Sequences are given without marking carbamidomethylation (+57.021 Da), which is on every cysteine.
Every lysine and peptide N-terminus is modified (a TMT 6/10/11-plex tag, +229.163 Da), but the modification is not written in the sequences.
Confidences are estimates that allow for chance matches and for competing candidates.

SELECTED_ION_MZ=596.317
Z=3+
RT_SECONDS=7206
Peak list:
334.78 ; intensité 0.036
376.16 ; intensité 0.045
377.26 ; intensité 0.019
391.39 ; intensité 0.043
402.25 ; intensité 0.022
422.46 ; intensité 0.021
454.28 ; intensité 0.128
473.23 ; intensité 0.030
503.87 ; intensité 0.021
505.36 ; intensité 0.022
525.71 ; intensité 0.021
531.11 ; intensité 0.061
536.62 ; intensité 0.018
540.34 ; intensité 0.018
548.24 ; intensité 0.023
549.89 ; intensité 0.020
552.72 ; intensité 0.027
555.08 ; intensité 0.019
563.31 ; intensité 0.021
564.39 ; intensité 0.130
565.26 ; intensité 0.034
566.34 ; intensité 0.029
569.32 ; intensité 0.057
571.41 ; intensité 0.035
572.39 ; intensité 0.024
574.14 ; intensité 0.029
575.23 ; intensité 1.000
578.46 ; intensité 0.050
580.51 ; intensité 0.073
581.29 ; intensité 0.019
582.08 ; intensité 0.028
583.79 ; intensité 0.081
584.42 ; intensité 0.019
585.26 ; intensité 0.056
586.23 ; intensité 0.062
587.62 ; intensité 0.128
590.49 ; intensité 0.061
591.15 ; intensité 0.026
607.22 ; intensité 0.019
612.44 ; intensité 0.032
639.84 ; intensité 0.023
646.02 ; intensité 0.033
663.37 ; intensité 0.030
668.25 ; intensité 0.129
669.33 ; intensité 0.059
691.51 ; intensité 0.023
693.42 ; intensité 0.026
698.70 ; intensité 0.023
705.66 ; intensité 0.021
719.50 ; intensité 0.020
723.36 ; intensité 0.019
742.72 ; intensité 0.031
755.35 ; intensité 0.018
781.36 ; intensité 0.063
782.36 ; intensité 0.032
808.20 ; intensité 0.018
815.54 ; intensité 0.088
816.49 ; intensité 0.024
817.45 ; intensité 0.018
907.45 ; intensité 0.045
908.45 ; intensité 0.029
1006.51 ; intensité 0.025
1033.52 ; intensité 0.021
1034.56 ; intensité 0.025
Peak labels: y3 +VQR = 402.25, y4 +E = 531.11, y5 +H = 668.25, y6 +I = 781.36, y10 2+ = 583.79, b6 = 907.45, b6 2+ = 454.28, b7 +V = 1006.51, b10 2+ +IHE = 693.42, y10-H2O 2+ or y10-NH3 2+ = 575.23, y5 M+1 = 669.33, y6 M+1 = 782.36, b6 M+1 = 908.45
Suggested sequence: M[Oxidation]PFTNAVIHEVQR [0.98]
Modifications: oxidation on M1; Calculated monoisotopic mass: 1785.9399 Da; Bonds covered: 6 of 12; Order not shown by the fragments: M1-F3, T4-A6, V11-R13

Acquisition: Organism: Rattus norvegicus. Experimental condition: strain: Han Wistar (RjHan:WI); time: 12 weeks on diet; diet: CDAA and CSAA animals mixed in one TMT plex. Digestion protease: trypsin. Instrument: Orbitrap Fusion Lumos, CID. Fragment tolerance: 0.5 m/z.